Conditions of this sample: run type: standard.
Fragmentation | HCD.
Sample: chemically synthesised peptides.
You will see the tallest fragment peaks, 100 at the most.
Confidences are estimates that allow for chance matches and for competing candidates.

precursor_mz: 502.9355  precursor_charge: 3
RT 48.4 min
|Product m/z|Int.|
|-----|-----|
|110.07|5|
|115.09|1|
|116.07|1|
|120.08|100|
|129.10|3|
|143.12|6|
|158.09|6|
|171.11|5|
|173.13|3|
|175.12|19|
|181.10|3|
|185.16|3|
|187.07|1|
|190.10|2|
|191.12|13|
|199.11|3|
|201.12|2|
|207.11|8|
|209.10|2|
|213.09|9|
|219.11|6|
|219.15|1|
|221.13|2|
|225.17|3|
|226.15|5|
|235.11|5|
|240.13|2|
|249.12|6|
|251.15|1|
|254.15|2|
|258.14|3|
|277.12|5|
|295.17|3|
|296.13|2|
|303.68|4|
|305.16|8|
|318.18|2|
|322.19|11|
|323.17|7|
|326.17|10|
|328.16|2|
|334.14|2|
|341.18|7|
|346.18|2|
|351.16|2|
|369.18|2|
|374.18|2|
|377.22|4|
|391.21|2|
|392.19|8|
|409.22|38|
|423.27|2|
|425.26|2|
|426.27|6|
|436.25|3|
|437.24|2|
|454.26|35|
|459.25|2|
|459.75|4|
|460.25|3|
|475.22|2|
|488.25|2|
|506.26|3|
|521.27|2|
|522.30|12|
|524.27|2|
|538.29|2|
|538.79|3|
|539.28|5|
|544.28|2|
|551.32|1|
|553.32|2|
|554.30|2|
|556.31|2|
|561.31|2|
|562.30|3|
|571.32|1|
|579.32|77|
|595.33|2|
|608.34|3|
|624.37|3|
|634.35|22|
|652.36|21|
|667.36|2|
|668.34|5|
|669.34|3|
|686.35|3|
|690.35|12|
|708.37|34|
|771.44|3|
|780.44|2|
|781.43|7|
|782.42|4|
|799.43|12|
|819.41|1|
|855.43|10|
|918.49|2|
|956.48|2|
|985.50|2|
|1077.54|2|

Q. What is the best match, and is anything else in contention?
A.
  KPDIPTFEGLSFR [99%]

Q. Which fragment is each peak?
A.
imm F	120.08
int. GL-CO	143.12
y1-NH3+	158.09
int. GL	171.11
int. LS-CO	173.13
y1+	175.12
int. PT-H2O	181.10
int. EG	187.07
int. PT	199.11
int. LS	201.12
int. SF-CO	207.11
int. PD	213.09
int. TF-CO	221.13
b2+	226.15
int. SF	235.11
int. GLS-H2O	240.13
int. TF	249.12
int. GLS	258.14
int. FE	277.12
y2-NH3+	305.16
y2+	322.19
b3-H2O+	323.17
int. PDI	326.17
int. FEG	334.14
b3+	341.18
y6-NH3++	346.18
y3-H2O+	391.21
y3-NH3+	392.19
y3+	409.22
a4+	426.27
b4-H2O+	436.25
b4-NH3+	437.24
b4+	454.26
int. PTFE	475.22
y4+	522.30
int. PDIPT	524.27
b5+	551.32
y5-H2O+	561.31
y5-NH3+	562.30
y5+	579.32
a6+	624.37
b6-H2O+	634.35
b6+	652.36
y6-H2O+	690.35
y6+	708.37
a7+	771.44
b7-H2O+	781.43
b7+	799.43
y7+	855.43
y8+	956.48
b9+	985.50

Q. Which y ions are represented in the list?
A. y1, y2, y3, y4, y5, y6, y7 and y8.